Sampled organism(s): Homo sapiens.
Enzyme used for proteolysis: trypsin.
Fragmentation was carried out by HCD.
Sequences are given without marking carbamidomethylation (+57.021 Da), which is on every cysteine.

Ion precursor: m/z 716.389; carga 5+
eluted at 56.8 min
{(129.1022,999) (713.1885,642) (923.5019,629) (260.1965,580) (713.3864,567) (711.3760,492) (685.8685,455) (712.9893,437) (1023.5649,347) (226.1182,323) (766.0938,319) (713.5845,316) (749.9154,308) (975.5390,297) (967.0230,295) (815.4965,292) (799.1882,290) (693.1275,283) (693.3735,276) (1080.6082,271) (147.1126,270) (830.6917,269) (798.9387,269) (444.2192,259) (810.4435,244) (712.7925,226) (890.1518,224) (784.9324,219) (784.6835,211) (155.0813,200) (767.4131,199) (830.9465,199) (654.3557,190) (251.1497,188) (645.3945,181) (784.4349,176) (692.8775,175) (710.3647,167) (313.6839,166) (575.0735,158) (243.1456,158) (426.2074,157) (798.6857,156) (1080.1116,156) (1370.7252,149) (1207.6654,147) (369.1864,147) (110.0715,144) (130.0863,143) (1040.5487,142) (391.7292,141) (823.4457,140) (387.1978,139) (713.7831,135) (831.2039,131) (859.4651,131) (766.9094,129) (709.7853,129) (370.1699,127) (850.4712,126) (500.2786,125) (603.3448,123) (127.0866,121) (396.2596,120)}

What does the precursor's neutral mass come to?
Computed: 3576.909 Da. Method: (m/z − 1.00728) × 5.

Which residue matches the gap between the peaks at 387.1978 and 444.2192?
Spacing 57.0214 -> glycine (G), residue mass 57.0215.

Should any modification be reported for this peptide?
No modification to report.

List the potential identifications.
GSNKGPLGVTEELHIISFTVKYTYQGLKQELK, probability 99%

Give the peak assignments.
- 110.07: imm H
- 127.09: GP-CO internal
- 129.10: y1-H2O
- 130.09: y1-NH3
- 147.11: y1
- 155.08: GP internal
- 243.15: NK internal
- 251.15: LH internal
- 260.20: y2
- 369.19: b4-H2O
- 370.17: b4-NH3
- 387.20: b4
- 396.26: KGPL internal
- 426.21: b5-H2O
- 444.22: b5
- 500.28: y12(3+)
- 645.39: y5
- 654.36: b7
- 685.87: y11(2+)
- 710.36: b14(2+)
- 711.38: b8
- 712.79: parent-H2O(5+)
- 712.99: parent-NH3(5+)
- 713.19: parent-NH3(5+) isotope
- 713.39: parent-NH3(5+) 2nd isotope
- 713.58: parent-NH3(5+) 3rd isotope
- 749.92: y12(2+)
- 766.09: y19(3+)
- 766.91: b15(2+)
- 767.41: b15(2+) isotope
- 810.44: b9
- 815.50: y7
- 823.45: b16(2+)
- 923.50: y15(2+)
- 967.02: y16(2+)
- 1023.56: y17(2+)
- 1080.11: y18(2+)
- 1080.61: y18(2+) isotope
- 1207.67: y10
- 1370.73: y11

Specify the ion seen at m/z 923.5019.
m/z 923.5019 is y15(2+): the last 15 residues (FTVKYTYQGLKQELK), charge 2+.

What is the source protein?
Signal transducer and activator of transcription 2 (STAT2, P52630), residues 416 to 447.

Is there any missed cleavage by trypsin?
Count: 3. Location: after K4, K21 and K28.

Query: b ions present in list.
b4, b5, b7, b8, b9, b14, b15 and b16.